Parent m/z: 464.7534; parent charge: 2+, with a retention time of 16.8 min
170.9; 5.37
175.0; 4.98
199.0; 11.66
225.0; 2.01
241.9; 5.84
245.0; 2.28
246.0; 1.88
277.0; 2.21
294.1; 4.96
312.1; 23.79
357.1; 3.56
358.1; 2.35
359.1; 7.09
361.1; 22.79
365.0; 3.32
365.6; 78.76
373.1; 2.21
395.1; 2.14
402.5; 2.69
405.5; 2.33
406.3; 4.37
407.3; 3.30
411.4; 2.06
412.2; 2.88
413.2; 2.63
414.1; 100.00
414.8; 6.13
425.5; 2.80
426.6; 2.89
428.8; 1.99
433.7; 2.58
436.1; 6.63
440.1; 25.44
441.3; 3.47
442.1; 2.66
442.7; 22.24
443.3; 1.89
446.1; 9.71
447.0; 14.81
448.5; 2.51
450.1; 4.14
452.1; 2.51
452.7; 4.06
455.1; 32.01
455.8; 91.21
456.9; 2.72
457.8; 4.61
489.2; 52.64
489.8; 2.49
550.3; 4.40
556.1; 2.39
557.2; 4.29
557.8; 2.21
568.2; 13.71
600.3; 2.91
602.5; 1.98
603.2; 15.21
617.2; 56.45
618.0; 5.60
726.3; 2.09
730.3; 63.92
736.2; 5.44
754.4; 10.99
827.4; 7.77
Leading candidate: TPLQQWR, 0.99
Formula: C42H65N13O11 | Bond coverage: 6 of 6 | Specificity: one end was not made by the enzyme
Peaks accounted for:
175.0: y1
199.0: b2
294.1: b3-H2O
312.1: b3
361.1: y2
365.6: y5++
412.2: a4
414.1: y6++
440.1: b4
455.8: precursor-H2O++
489.2: y3
550.3: b5-H2O
568.2: b5
600.3: y4-NH3
617.2: y4
618.0: y4 M+1
730.3: y5
736.2: b6-H2O
754.4: b6
827.4: y6

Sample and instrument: This sample is of Homo sapiens origin. Recorded for this sample: material: blood serum; extract: monomeric IgA1 fraction. Protease: trypsin. Analysis was carried out on LTQ Orbitrap Velos. Fragment masses are of low resolution, good to about 0.5 m/z.